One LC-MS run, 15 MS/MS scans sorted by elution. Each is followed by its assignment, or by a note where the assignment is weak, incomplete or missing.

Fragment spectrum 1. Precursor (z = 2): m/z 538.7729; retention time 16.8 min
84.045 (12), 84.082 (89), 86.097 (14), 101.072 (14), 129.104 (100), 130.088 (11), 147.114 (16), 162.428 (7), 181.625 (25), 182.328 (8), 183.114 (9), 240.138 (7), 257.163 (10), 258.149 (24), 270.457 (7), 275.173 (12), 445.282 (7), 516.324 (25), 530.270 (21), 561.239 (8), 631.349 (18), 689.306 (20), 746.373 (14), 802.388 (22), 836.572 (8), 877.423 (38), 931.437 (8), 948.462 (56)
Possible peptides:
  KAMDDAGLQK (confidence 99%)
Intensity explained: 90%
Matched peaks: 84.05 -> imm. Q-NH3, 84.08 -> imm. K-NH3, 86.10 -> imm. L/I, 101.07 -> imm. Q, 129.10 -> y1-H2O, 130.09 -> y1-NH3, 147.11 -> y1, 183.11 -> b2-NH3, 257.16 -> y2-H2O, 258.15 -> y2-NH3, 275.17 -> y2, 445.28 -> y4, 516.32 -> y5, 530.27 -> precursor-NH3²⁺, 561.24 -> b5, 631.35 -> y6, 689.31 -> b7, 746.37 -> y7, 802.39 -> b8, 877.42 -> y8, 931.44 -> y9-NH3, 948.46 -> y9

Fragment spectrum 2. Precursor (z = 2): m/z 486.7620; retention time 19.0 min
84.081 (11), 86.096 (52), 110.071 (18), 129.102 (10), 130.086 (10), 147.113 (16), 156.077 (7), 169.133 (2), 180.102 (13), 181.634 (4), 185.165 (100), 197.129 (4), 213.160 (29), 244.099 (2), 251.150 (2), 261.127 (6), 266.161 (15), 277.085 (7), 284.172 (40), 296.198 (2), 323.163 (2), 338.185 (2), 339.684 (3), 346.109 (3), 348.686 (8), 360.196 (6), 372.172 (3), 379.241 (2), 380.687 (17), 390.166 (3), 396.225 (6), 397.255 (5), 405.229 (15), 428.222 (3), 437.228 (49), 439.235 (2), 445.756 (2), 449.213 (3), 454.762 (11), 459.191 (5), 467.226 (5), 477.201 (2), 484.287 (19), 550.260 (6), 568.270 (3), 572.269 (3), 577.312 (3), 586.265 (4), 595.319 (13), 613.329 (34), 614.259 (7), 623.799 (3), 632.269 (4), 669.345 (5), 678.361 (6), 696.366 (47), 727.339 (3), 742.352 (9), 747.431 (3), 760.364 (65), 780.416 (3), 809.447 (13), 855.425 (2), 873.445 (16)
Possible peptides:
  VLM(ox)ESIHK (confidence 99%)
Intensity explained: 85%
Matched peaks: 84.08 -> imm. K-NH3, 86.10 -> imm. L/I, 110.07 -> imm. H, 129.10 -> y1-H2O, 130.09 -> y1-NH3, 147.11 -> y1, 185.17 -> a2, 213.16 -> b2, 251.15 -> int. IH, 261.13 -> int. LM(ox), 266.16 -> y2-H2O, 277.09 -> int. M(ox)E, 284.17 -> y2, 296.20 -> b3-CH4SO, 348.69 -> y6-CH4SO²⁺, 360.20 -> b3, 372.17 -> y6-NH3²⁺, 380.69 -> y6²⁺, 390.17 -> int. LM(ox)E, 397.26 -> y3, 405.23 -> y7-CH4SO²⁺, 428.22 -> y7-H2O²⁺, 437.23 -> y7²⁺, 454.76 -> precursor-CH4SO²⁺, 467.23 -> int. ESIH, 477.20 -> int. LM(ox)ES, 484.29 -> y4, 595.32 -> y5-H2O, 613.33 -> y5, 696.37 -> y6-CH4SO, 742.35 -> y6-H2O, 760.36 -> y6, 809.45 -> y7-CH4SO, 873.45 -> y7

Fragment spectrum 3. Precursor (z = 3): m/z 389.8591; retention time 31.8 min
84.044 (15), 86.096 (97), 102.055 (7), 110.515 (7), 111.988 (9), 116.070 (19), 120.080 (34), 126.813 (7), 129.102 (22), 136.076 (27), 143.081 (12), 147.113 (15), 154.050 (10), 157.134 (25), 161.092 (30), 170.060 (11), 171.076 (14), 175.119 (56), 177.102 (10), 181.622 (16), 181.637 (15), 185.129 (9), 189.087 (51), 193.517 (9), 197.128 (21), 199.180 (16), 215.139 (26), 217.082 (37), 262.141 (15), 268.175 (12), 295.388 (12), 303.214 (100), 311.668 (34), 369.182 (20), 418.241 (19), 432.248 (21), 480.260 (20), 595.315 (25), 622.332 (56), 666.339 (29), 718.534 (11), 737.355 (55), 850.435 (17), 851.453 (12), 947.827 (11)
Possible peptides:
  TSELDGFDKR (confidence 99%)
Intensity explained: 58%
Matched peaks: 84.04 -> imm. E-H2O, 86.10 -> imm. L/I, 102.06 -> imm. E, 120.08 -> imm. F, 161.09 -> a2, 171.08 -> b2-H2O, 175.12 -> y1, 189.09 -> b2, 217.08 -> int. SE, 303.21 -> y2, 311.67 -> y5²⁺, 369.18 -> y6²⁺, 418.24 -> y3, 622.33 -> y5, 737.36 -> y6, 850.44 -> y7

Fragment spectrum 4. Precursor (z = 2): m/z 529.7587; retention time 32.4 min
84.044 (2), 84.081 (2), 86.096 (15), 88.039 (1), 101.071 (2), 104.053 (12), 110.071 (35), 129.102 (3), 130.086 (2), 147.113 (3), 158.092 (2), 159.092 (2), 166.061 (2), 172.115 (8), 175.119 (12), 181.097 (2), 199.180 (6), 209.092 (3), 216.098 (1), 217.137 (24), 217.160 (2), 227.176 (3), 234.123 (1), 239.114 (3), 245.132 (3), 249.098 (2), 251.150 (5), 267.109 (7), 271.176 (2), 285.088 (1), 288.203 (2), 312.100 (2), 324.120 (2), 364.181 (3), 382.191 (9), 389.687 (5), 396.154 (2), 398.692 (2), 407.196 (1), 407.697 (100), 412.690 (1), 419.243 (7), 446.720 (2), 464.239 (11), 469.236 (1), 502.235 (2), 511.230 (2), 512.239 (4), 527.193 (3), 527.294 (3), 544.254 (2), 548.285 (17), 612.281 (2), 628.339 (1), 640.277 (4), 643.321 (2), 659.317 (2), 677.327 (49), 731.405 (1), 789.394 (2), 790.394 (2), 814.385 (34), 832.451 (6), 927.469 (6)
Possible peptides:
  MLHEEMIR (confidence 99%)
Intensity explained: 82%
Matched peaks: 84.04 -> imm. E-H2O, 86.10 -> imm. L/I, 104.05 -> imm. M, 110.07 -> imm. H, 158.09 -> y1-NH3, 175.12 -> y1, 217.14 -> a2, 239.11 -> int. HE-CO, 245.13 -> b2, 249.10 -> int. HE-H2O, 251.15 -> int. LH, 267.11 -> int. HE, 271.18 -> y2-NH3, 288.20 -> y2, 364.18 -> b3-H2O, 382.19 -> b3, 396.15 -> int. HEE, 398.69 -> y6-H2O²⁺, 407.70 -> y6²⁺, 419.24 -> y3, 464.24 -> y7²⁺, 511.23 -> b4, 527.19 -> int. HEEM, 548.29 -> y4, 612.28 -> a5, 640.28 -> b5, 659.32 -> y5-H2O, 677.33 -> y5, 814.39 -> y6, 927.47 -> y7

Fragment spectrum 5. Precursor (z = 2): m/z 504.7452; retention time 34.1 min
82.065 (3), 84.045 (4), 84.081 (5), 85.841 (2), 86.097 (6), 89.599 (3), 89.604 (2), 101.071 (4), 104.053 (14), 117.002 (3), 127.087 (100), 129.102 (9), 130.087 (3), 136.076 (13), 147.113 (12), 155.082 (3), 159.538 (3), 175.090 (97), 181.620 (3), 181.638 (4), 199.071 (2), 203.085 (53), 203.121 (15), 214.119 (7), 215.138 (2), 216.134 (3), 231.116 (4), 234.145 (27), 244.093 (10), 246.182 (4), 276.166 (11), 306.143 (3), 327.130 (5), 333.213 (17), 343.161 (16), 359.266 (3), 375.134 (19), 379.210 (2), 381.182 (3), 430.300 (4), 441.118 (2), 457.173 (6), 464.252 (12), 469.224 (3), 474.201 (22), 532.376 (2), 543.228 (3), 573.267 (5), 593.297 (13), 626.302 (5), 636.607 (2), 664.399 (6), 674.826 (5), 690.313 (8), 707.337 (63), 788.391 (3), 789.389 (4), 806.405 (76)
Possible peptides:
  AMVNEMVSK (confidence 99%)
Intensity explained: 70%
Matched peaks: 84.05 -> imm. E-H2O, 84.08 -> imm. K-NH3, 104.05 -> imm. M, 129.10 -> y1-H2O, 130.09 -> y1-NH3, 147.11 -> y1, 175.09 -> a2, 203.09 -> b2, 203.12 -> int. MV-CO, 214.12 -> int. VN, 216.13 -> y2-H2O, 231.12 -> int. MV, 234.15 -> y2, 244.09 -> int. NE, 333.21 -> y3, 343.16 -> int. VNE, 375.13 -> int. NEM, 464.25 -> y4, 469.22 -> y8²⁺, 474.20 -> int. MVNE, 593.30 -> y5, 690.31 -> y6-NH3, 707.34 -> y6, 788.39 -> y7-H2O, 789.39 -> y7-NH3, 806.41 -> y7

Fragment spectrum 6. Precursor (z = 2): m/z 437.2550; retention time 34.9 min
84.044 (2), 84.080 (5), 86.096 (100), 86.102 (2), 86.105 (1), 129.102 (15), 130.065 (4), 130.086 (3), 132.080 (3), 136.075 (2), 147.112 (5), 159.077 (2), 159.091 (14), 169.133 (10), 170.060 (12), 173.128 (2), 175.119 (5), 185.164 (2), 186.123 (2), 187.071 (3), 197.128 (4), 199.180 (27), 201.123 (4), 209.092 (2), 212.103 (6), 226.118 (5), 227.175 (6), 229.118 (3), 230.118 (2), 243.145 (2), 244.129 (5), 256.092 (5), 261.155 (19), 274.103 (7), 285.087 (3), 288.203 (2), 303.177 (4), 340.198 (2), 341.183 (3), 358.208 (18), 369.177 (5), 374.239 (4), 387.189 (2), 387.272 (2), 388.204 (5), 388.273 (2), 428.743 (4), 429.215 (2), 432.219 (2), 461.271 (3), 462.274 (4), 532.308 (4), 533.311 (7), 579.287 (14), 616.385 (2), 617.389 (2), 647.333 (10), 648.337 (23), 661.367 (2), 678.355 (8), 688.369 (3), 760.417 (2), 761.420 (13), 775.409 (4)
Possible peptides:
  ILDASLNK (confidence 99%)
Intensity explained: 54%
Matched peaks: 84.08 -> imm. K-NH3, 86.10 -> imm. L/I, 129.10 -> y1-H2O, 130.09 -> y1-NH3, 147.11 -> y1, 159.08 -> int. AS, 173.13 -> int. SL-CO, 187.07 -> int. DA, 199.18 -> a2, 201.12 -> int. SL, 227.18 -> b2, 229.12 -> int. LD, 243.15 -> y2-H2O, 244.13 -> y2-NH3, 256.09 -> int. DAS-H2O, 261.16 -> y2, 274.10 -> int. DAS, 374.24 -> y3, 387.19 -> int. LDAS, 428.74 -> precursor-NH3²⁺, 461.27 -> y4, 532.31 -> y5, 647.33 -> y6, 760.42 -> y7
Further peaks fit a co-eluting peptide: VPVFEQR/2 at m/z 437.74, with 175.12 -> y1, 197.13 -> b2, 303.18 -> y2, 432.22 -> y3, 579.29 -> y4, 678.36 -> y5, 775.41 -> y6

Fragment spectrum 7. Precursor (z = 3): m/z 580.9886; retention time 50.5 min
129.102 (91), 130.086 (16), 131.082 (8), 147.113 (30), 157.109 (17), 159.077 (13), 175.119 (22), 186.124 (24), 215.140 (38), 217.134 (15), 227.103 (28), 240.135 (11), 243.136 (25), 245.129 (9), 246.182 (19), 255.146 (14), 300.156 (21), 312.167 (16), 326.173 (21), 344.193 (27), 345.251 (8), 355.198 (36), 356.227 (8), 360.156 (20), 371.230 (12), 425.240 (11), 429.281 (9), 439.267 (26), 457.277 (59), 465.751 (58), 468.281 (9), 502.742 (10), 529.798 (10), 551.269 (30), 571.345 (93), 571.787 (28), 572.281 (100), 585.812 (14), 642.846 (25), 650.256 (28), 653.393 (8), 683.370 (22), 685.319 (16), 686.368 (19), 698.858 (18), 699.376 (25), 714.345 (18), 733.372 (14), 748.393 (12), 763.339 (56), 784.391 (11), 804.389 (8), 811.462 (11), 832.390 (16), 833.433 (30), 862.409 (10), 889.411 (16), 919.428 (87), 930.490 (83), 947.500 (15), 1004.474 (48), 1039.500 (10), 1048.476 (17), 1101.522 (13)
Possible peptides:
  TGGKLPEKPFDPEVVK (confidence 99%)
Intensity explained: 51%
Matched peaks: 129.10 -> y1-H2O, 130.09 -> y1-NH3, 131.08 -> a2, 147.11 -> y1, 159.08 -> b2, 246.18 -> y2, 326.17 -> int. PEV, 344.19 -> b4, 345.25 -> y3, 355.20 -> int. PEK, 356.23 -> int. GGKL, 360.16 -> int. PFD, 425.24 -> int. PEVV, 429.28 -> a5, 439.27 -> b5-H2O, 457.28 -> b5, 465.75 -> y8²⁺, 468.28 -> int. KLPE, 529.80 -> y9²⁺, 571.35 -> y5, 585.81 -> b11²⁺, 642.85 -> y11²⁺, 683.37 -> b7, 685.32 -> int. PFDPEV, 686.37 -> y6, 698.86 -> b13²⁺, 714.35 -> int. PEKPFD, 748.39 -> b14²⁺, 811.46 -> b8, 833.43 -> y7, 930.49 -> y8
Further peaks fit a co-eluting peptide: LEGVINDMDR/2 at m/z 581.28, with 175.12 -> y1, 243.14 -> b2, 300.16 -> b3, 650.26 -> y5, 763.34 -> y6, 862.41 -> y7, 919.43 -> y8, 1048.48 -> y9

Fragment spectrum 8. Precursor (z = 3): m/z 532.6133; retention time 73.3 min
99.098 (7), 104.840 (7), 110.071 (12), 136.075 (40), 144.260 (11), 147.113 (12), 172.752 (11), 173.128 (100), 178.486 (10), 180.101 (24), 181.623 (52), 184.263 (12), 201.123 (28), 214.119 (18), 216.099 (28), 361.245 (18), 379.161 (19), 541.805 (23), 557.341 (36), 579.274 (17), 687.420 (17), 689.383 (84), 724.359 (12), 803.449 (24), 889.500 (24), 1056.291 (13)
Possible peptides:
  SITNYQSINVDTLK (confidence 90%)
Intensity explained: 59%
Matched peaks: 136.08 -> imm. Y, 147.11 -> y1, 173.13 -> a2, 201.12 -> b2, 214.12 -> int. NV, 216.10 -> int. TN, 361.25 -> y3, 379.16 -> int. TNY, 579.27 -> b5, 689.38 -> y6, 889.50 -> y8

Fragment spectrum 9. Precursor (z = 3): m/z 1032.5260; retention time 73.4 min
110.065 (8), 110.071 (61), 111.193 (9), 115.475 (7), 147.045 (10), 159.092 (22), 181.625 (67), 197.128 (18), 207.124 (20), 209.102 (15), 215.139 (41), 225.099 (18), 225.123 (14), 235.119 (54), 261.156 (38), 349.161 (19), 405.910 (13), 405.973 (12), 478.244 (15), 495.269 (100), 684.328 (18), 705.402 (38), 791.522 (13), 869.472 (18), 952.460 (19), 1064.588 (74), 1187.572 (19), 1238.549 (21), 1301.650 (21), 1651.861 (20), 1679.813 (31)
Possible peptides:
  ELPDANTRPEDLWAAHSKPVYPLPHNK (confidence 90%)
Intensity explained: 75%
Matched peaks: 110.07 -> imm. H, 159.09 -> imm. W, 197.13 -> int. PV, 207.12 -> int. PH-CO, 209.10 -> int. AH, 215.14 -> a2, 225.10 -> int. HS, 225.12 -> b2-H2O, 235.12 -> int. PH, 261.16 -> y2, 349.16 -> int. PHN, 478.24 -> y4-NH3, 495.27 -> y4, 705.40 -> y6, 952.46 -> b17²⁺, 1064.59 -> y9, 1187.57 -> b21-NH3²⁺, 1238.55 -> b11, 1679.81 -> b15

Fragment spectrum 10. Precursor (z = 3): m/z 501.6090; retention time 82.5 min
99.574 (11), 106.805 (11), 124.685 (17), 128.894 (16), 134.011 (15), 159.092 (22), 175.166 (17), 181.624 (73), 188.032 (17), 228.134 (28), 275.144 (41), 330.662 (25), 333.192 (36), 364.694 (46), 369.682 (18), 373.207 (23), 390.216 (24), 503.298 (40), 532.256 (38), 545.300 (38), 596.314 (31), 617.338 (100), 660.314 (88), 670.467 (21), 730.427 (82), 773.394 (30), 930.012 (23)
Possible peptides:
  LRM(ox)DQLLNLGWK (confidence 99%)
Intensity explained: 58%
Matched peaks: 159.09 -> imm. W, 228.13 -> int. LN, 330.66 -> b5²⁺, 333.19 -> y2, 390.22 -> y3, 503.30 -> y4, 532.26 -> b4, 596.31 -> b5-CH4SO, 617.34 -> y5, 660.31 -> b5, 730.43 -> y6, 773.39 -> b6

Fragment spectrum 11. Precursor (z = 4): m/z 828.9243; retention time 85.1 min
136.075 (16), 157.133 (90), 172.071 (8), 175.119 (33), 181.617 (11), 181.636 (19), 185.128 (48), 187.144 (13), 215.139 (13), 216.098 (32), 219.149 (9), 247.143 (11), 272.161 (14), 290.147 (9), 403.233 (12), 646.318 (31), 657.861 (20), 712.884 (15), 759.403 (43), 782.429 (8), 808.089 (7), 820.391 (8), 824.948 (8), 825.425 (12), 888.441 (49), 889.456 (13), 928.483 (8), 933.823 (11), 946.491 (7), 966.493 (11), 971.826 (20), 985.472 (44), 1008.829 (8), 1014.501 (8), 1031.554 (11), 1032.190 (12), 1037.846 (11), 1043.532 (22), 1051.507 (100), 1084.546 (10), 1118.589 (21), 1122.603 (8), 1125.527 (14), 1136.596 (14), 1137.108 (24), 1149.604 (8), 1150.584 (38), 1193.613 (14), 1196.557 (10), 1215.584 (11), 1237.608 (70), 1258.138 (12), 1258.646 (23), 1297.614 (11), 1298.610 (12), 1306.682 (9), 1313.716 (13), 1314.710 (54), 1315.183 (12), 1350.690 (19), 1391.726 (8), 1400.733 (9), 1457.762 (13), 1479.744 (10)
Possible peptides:
  ALSQNGNIENPRPSKVQELSVYEINELDR (confidence 99%)
Intensity explained: 64%
Matched peaks: 136.08 -> imm. Y, 157.13 -> a2, 172.07 -> int. NG, 175.12 -> y1, 185.13 -> b2, 216.10 -> int. SQ, 272.16 -> b3, 290.15 -> y2, 403.23 -> y3, 646.32 -> y5, 759.40 -> y6, 888.44 -> y7, 933.82 -> y24³⁺, 971.83 -> y25³⁺, 1014.50 -> y26³⁺, 1043.53 -> y27³⁺, 1051.51 -> y8, 1122.60 -> b21-H2O²⁺, 1136.60 -> y19²⁺, 1150.58 -> y9, 1193.61 -> y20²⁺, 1237.61 -> y10, 1258.14 -> y21²⁺, 1258.65 -> y21²⁺ iso1, 1314.71 -> y22²⁺, 1350.69 -> y11, 1391.73 -> b13, 1479.74 -> y12

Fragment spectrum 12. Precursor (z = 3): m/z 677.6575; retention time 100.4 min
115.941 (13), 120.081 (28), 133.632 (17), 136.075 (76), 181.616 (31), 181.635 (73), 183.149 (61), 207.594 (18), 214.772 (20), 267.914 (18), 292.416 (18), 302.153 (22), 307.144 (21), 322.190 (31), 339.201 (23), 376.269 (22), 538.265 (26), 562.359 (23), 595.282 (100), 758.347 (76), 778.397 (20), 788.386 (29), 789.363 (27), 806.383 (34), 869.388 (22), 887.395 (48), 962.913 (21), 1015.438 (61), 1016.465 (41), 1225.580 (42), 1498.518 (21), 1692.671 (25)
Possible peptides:
  GGGYGPGFIPIQEYGSEFR (confidence 90%)
Intensity explained: 54%
Matched peaks: 120.08 -> imm. F, 136.08 -> imm. Y, 322.19 -> y2, 339.20 -> int. PIQ, 538.27 -> y4, 595.28 -> y5, 758.35 -> y6, 788.39 -> b9-H2O, 806.38 -> b9, 869.39 -> y7-H2O, 887.40 -> y7, 1015.44 -> y8, 1225.58 -> y10

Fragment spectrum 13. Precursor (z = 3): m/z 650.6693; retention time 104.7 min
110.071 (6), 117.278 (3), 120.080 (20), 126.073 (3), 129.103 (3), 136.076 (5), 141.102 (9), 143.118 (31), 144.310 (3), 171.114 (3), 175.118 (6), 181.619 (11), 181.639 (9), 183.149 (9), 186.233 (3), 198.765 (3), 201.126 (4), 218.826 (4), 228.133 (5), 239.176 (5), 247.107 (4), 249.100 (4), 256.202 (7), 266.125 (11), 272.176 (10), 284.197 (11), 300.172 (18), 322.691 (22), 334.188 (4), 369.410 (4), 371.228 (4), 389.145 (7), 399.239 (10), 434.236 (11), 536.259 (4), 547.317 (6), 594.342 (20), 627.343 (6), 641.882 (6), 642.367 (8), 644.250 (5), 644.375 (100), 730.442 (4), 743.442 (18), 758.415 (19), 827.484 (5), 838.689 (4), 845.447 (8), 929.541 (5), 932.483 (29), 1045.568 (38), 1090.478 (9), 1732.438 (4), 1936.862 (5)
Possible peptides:
  IWVFSGDTDSVVPITGTR (confidence 90%)
Intensity explained: 42%
Matched peaks: 120.08 -> imm. F, 175.12 -> y1, 272.18 -> a2, 300.17 -> b2, 322.69 -> y6²⁺, 399.24 -> b3, 434.24 -> y4, 547.32 -> y5, 627.34 -> y6-NH3, 644.38 -> y6, 743.44 -> y7, 929.54 -> y9, 1090.48 -> b10-H2O

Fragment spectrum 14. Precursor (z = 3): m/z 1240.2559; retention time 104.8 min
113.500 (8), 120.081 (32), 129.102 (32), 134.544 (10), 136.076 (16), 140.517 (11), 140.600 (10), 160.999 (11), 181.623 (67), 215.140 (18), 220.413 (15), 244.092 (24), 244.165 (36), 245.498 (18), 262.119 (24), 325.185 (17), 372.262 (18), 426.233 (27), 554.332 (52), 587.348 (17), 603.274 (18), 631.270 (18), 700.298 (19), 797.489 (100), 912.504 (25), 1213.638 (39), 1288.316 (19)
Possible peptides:
  LESGFNELSISSGGGGGYGSGSGFGMISDVDPINTKPK (confidence 60%)
Matched peaks: 120.08 -> imm. F, 129.10 -> y1-H2O, 136.08 -> imm. Y, 215.14 -> a2, 244.09 -> int. NE, 244.17 -> y2, 262.12 -> int. FN, 325.19 -> int. PIN, 372.26 -> y3, 426.23 -> int. PINT, 587.35 -> y5, 631.27 -> b6-NH3, 797.49 -> y7, 912.50 -> y8, 1213.64 -> y11

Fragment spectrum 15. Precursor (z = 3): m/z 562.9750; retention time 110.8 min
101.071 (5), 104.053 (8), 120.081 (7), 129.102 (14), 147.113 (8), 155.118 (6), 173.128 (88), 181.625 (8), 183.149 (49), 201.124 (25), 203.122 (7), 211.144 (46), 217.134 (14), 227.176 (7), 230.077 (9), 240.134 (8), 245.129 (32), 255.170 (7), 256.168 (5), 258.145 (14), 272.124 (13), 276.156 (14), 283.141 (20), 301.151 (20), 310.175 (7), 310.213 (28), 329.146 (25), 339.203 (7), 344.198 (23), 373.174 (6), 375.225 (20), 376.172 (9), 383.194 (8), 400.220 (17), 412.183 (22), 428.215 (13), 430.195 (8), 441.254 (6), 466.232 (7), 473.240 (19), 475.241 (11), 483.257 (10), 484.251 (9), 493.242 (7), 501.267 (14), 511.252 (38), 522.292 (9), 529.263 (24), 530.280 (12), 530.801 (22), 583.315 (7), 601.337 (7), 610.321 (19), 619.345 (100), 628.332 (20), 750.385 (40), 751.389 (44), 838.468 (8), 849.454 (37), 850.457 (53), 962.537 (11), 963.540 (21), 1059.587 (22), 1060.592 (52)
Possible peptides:
  TVGDGVVPLVMPFVEK (confidence 99%)
Intensity explained: 71%
Matched peaks: 104.05 -> imm. M, 120.08 -> imm. F, 129.10 -> y1-H2O, 147.11 -> y1, 173.13 -> a2, 183.15 -> int. PL-CO, 201.12 -> b2, 211.14 -> int. PL, 217.13 -> int. PF-CO, 230.08 -> int. GDG, 240.13 -> b3-H2O, 245.13 -> int. PF, 256.17 -> int. GVV, 258.15 -> b3, 272.12 -> int. VGD, 276.16 -> y2, 310.18 -> y5²⁺, 310.21 -> int. VPL, 329.15 -> int. VGDG, 344.20 -> int. LVM, 373.17 -> b4, 375.23 -> y3, 376.17 -> int. MPF, 412.18 -> b5-H2O, 430.20 -> b5, 441.25 -> int. PLVM, 473.24 -> int. PFVE, 475.24 -> int. VMPF, 501.27 -> a6, 511.25 -> b6-H2O, 522.29 -> y4, 529.26 -> b6, 601.34 -> y5-H2O, 610.32 -> b7-H2O, 619.35 -> y5, 628.33 -> b7, 750.39 -> y6, 838.47 -> b9, 849.45 -> y7, 962.54 -> y8, 1059.59 -> y9

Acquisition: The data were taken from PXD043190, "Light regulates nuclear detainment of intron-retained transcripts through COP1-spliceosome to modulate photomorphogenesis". Organism of origin: Arabidopsis thaliana. Immunoprecipitation of tagged DCS proteins, on-bead Lys-C/trypsin digestion, StageTip cleanup; Easy-nLC 1200 with a 35 cm C18 column, 75 min gradient; Orbitrap Eclipse DDA with HCD fragmentation and ion-trap MS2. The sample: genotype: DCS3 overexpression (HA tag); treatment: immunoprecipitation bait DCS3 (HA tag). Cleaved with trypsin. The spectra were recorded with HCD fragmentation.